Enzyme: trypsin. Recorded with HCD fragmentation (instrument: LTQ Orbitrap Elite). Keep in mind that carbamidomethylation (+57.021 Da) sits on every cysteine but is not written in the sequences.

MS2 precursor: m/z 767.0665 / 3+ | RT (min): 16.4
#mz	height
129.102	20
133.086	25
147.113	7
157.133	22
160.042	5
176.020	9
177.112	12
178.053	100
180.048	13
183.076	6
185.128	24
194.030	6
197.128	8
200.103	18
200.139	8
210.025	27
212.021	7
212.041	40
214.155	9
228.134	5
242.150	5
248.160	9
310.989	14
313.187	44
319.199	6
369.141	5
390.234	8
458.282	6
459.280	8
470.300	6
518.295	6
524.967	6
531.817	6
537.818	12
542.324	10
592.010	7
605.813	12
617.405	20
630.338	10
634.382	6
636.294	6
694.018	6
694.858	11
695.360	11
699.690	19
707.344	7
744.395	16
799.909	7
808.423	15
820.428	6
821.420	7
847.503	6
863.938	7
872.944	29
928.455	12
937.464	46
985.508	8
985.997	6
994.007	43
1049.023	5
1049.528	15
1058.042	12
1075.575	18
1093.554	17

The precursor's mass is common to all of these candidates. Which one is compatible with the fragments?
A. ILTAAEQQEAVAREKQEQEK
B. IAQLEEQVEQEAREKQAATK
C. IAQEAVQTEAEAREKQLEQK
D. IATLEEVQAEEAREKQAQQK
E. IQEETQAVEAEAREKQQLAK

Choice B, IAQLEEQVEQEAREKQAATK.

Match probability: 99%
Fragment annotation: y1-H2O at 129.102 | y1 at 147.113 | a2 at 157.133 | b2 at 185.128 | int(AQ) at 200.103 | int(QV-CO) at 200.139 | int(QL-CO) at 214.155 | int(QV) at 228.134 | int(QL) at 242.150 | y2 at 248.160 | b3 at 313.187 | y3 at 319.199 | y4 at 390.234 | y5 at 518.295 | y11(2+) at 630.338 | y12(2+) at 694.858 | y12(2+)+i at 695.360 | y13(2+) at 744.395 | y14-NH3(2+) at 799.909 | y14(2+) at 808.423 | y15-H2O(2+) at 863.938 | y15(2+) at 872.944 | y16-H2O(2+) at 928.455 | y16(2+) at 937.464 | y17(2+) at 994.007 | y18-H2O(2+) at 1049.023 | y18-NH3(2+) at 1049.528 | y18(2+) at 1058.042 | y19(2+) at 1093.554